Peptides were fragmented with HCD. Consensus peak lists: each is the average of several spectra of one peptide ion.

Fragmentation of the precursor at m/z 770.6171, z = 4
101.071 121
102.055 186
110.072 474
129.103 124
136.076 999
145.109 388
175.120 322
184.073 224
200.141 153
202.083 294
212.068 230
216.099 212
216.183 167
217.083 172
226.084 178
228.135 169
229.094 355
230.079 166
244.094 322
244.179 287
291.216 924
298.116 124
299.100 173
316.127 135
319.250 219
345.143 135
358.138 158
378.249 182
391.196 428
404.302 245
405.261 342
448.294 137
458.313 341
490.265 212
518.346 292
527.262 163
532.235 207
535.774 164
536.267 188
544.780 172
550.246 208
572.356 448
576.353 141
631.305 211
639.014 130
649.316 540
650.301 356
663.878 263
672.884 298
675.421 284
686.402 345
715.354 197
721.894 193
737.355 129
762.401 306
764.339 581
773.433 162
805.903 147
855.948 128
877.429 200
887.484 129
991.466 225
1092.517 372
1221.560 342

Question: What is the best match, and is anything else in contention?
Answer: (itraq4)-VTINNSNNSISNNENVETNLNC(cam)VSER
Conf.: 0.99
Other candidates: none

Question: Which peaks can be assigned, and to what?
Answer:
m/z 175.120: y1
m/z 391.196: y3
m/z 490.265: y4
m/z 650.301: y5
m/z 764.339: y6
m/z 877.429: y7
m/z 991.466: y8
m/z 1092.517: y9
m/z 1221.560: y10
m/z 244.179: b1
m/z 458.313: b3
m/z 572.356: b4
m/z 686.402: b5
m/z 773.433: b6
m/z 887.484: b7
m/z 216.183: a1
m/z 298.116: internal NNS-H2O
m/z 316.127: internal NNS
m/z 345.143: internal ETN
m/z 358.138: internal NNE
m/z 102.055: imm. E
m/z 145.109: whole tag